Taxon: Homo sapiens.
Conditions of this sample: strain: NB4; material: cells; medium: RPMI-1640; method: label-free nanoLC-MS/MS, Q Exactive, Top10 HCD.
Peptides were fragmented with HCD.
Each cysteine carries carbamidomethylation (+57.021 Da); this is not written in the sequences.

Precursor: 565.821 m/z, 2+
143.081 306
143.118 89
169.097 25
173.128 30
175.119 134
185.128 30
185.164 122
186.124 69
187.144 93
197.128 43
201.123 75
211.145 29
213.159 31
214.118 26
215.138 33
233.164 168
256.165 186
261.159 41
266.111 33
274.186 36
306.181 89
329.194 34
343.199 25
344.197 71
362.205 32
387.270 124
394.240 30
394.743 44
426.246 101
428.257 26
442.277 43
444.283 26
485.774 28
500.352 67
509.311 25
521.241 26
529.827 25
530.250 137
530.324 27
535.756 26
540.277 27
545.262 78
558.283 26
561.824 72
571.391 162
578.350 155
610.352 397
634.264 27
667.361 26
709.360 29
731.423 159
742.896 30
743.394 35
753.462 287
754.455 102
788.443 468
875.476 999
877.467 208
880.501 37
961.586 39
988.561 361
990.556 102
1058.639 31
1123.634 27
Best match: (+43.01)-VLSGCAIIVR (99%)
Monoisotopic mass: 1129.6278 Da; Share of listed intensity explained: 52%; Bonds covered: 9 of 9; Source protein: Staphylococcal nuclease domain-containing protein 1 (SND1, Q7KZF4); Position in protein: 27-36; Species: Homo sapiens; Measured neutral mass: 1129.627 Da
Identified fragments:
143.081 306 b1
143.118 89 unassigned
169.097 25 unassigned
173.128 30 int(LS-28)
175.119 134 y1
185.128 30 int(AI)
185.164 122 int(IV-28)
186.124 69 unassigned
187.144 93 unassigned
197.128 43 unassigned
201.123 75 int(LS)
211.145 29 unassigned
213.159 31 int(IV)
214.118 26 unassigned
215.138 33 unassigned
233.164 168 unassigned
256.165 186 b2
261.159 41 unassigned
266.111 33 unassigned
274.186 36 y2
306.181 89 unassigned
329.194 34 unassigned
343.199 25 b3
344.197 71 unassigned
362.205 32 unassigned
387.270 124 y3
394.240 30 unassigned
394.743 44 unassigned
426.246 101 unassigned
428.257 26 unassigned
442.277 43 unassigned
444.283 26 unassigned
485.774 28 y9-18(2+)
500.352 67 y4
509.311 25 unassigned
521.241 26 unassigned
529.827 25 unassigned
530.250 137 unassigned
530.324 27 unassigned
535.756 26 unassigned
540.277 27 unassigned
545.262 78 unassigned
558.283 26 unassigned
561.824 72 unassigned
571.391 162 y5
578.350 155 unassigned
610.352 397 unassigned
634.264 27 unassigned
667.361 26 unassigned
709.360 29 unassigned
731.423 159 y6
742.896 30 unassigned
743.394 35 unassigned
753.462 287 unassigned
754.455 102 unassigned
788.443 468 y7
875.476 999 y8
877.467 208 unassigned
880.501 37 unassigned
961.586 39 unassigned
988.561 361 y9
990.556 102 unassigned
1058.639 31 unassigned
1123.634 27 unassigned